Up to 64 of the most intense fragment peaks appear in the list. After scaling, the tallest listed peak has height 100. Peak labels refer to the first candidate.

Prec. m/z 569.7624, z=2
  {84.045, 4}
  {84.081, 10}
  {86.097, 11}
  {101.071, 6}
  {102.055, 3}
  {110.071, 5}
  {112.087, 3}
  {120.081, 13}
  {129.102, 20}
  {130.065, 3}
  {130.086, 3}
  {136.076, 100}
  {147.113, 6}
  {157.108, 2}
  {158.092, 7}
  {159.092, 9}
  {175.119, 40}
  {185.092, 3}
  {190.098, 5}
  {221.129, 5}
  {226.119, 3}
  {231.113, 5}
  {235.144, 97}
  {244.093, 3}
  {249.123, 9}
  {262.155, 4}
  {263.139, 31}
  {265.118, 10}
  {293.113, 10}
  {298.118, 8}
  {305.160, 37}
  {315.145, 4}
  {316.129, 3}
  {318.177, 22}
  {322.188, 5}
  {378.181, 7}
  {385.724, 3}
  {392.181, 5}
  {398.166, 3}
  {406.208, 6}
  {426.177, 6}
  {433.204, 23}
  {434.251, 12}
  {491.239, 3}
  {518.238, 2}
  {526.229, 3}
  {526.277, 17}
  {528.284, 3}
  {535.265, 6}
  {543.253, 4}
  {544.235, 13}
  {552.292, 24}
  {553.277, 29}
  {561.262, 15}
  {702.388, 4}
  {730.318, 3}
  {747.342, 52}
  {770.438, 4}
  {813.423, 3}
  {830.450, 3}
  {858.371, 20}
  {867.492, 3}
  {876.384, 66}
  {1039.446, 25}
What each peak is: 147.113 y1; 318.177 y3; 433.204 y4; 561.262 y5; 747.342 y6; 876.384 y7; 1039.446 y8; 263.139 b2; 392.181 b3; 129.102 y1-18; 130.086 y1-17; 543.253 y5-18; 544.235 y5-17; 730.318 y6-17; 858.371 y7-18; 235.144 a2; 244.093 int QD; 265.118 int YE-28; 293.113 int YE; 298.118 int EW-18; 315.145 int WQ; 316.129 int EW; 84.045 immonium E-18; 84.081 immonium K-17; 101.071 immonium Q; 102.055 immonium E; 136.076 immonium Y; 159.092 immonium W
Possible sequences:
#1 VYEWQDGNK - 99%
Mods: none
Intensity explained: 66%
Bond coverage: 7 of 8
Species: Nitrososphaera viennensis
Measured neutral mass: 1137.510 Da
Residues the ladder does not order: G7-N8

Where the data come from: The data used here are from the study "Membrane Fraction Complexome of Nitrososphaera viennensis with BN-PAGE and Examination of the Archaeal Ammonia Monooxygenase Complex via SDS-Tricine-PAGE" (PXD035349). This sample is of Nitrososphaera viennensis EN76 origin. The sample: strain: EN76; material: membrane fraction; medium: freshwater medium with ammonium chloride and pyruvate; setting: continuous bioreactor culture; extract: n-dodecyl-beta-D-maltoside solubilised membrane proteins, gel bands. Proteolysis was carried out with trypsin. Which instrument? Q Exactive HF. The software merged each recognised isotope cluster into one peak at charge 1.